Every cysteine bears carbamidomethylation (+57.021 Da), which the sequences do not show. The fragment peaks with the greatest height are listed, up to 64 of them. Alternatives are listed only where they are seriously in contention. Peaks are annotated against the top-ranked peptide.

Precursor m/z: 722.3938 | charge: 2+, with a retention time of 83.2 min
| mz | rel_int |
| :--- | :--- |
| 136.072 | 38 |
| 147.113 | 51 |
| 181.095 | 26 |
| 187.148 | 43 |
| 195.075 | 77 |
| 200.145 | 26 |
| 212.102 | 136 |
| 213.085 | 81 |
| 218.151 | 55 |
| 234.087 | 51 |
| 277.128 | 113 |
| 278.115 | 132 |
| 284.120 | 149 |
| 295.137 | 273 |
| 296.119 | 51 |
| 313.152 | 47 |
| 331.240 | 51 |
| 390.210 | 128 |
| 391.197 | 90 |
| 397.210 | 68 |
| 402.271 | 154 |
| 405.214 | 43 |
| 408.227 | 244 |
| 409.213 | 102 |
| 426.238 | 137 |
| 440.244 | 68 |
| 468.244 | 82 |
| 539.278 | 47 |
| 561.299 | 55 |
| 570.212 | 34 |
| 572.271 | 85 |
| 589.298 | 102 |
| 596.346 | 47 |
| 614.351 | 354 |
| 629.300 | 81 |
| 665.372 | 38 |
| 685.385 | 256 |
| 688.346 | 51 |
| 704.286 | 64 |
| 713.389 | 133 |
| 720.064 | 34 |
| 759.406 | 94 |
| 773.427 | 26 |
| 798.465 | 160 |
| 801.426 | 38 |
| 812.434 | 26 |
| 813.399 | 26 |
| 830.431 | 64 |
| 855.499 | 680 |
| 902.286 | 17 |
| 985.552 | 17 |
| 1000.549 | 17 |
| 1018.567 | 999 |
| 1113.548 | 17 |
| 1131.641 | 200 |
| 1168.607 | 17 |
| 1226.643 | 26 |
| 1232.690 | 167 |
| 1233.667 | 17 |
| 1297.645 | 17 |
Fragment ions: 147.113 y1, 218.151 y2, 331.240 y3, 402.271 y4, 614.351 y6, 685.385 y7, 798.465 y8, 855.499 y9, 1018.567 y10, 1131.641 y11, 1232.690 y12, 665.372 y13 2+, 212.102 b2, 313.152 b3, 426.238 b4, 589.298 b5, 759.406 b7, 830.431 b8, 1113.548 b11, 1226.643 b12, 596.346 y6-H2O, 1000.549 y10-H2O, 195.075 b2-NH3, 295.137 b3-H2O, 296.119 b3-NH3, 408.227 b4-H2O, 409.213 b4-NH3, 572.271 b5-NH3, 629.300 b6-NH3, 812.434 b8-H2O, 813.399 b8-NH3, 713.389 p-H2O 2+, 213.085 int(PD), 397.210 int(LAPD), 405.214 int(YGLA), 468.244 int(PDALA)
Match: NPTLYGLAPDALAK
Assignment confidence: 99%
Precursor error: -2.7 ppm
Cleavages seen: 12 of 13
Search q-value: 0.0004
Residues whose order the peaks leave open: P9-D10

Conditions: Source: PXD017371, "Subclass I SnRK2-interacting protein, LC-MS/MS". Species: Arabidopsis thaliana. The protease used was trypsin. Spectra from TripleTOF 5600.